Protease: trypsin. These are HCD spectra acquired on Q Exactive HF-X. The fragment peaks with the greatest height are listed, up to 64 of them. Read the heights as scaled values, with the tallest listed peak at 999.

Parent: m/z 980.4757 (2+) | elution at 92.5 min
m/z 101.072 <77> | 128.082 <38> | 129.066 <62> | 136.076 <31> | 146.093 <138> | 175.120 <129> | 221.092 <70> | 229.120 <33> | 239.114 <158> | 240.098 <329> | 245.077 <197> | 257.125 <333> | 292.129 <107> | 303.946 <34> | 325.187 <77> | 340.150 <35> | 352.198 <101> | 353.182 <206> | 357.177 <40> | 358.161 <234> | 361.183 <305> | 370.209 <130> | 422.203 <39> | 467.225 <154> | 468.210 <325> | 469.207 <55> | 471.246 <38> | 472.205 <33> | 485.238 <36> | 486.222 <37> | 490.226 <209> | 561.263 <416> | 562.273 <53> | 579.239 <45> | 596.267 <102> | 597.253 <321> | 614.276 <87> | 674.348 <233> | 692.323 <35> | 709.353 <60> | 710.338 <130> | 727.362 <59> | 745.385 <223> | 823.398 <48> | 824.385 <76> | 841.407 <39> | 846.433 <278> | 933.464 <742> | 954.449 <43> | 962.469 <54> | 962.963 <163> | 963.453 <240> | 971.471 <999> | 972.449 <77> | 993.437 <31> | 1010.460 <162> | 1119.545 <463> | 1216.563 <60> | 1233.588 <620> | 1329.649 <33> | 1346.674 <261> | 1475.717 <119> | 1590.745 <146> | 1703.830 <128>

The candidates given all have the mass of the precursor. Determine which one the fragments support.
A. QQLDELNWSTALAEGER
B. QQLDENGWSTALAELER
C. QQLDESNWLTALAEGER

QQLDELNWSTALAEGER, listed as A.

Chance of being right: 99%
Peaks accounted for:
971.471  prec-H2O 2+
933.464  y9
1233.588  y11
1119.545  y10
561.263  y5
257.125  b2
240.098  b2-NH3
468.210  b4-NH3
597.253  b5-NH3
361.183  y3
846.433  y8
1346.674  y12
358.161  internal LDE
674.348  y6
745.385  y7
490.226  y4
353.182  b3-NH3
245.077  internal DE
1010.460  b8-NH3
239.114  b2-H2O
467.225  b4-H2O
1590.745  y14
370.209  b3
710.338  b6-NH3
175.120  y1
1703.830  y15
1475.717  y13
596.267  b5-H2O
352.198  b3-H2O
614.276  b5
101.072  a1
824.385  b7-NH3
1216.563  y11-NH3
709.353  b6-H2O
727.362  b6
823.398  b7-H2O
357.177  internal QLD
841.407  b7
471.246  internal LDEL
486.222  internal QLDE
485.238  b4
340.150  internal LDE-H2O
472.205  internal DELN
1329.649  y12-NH3
229.120  internal LD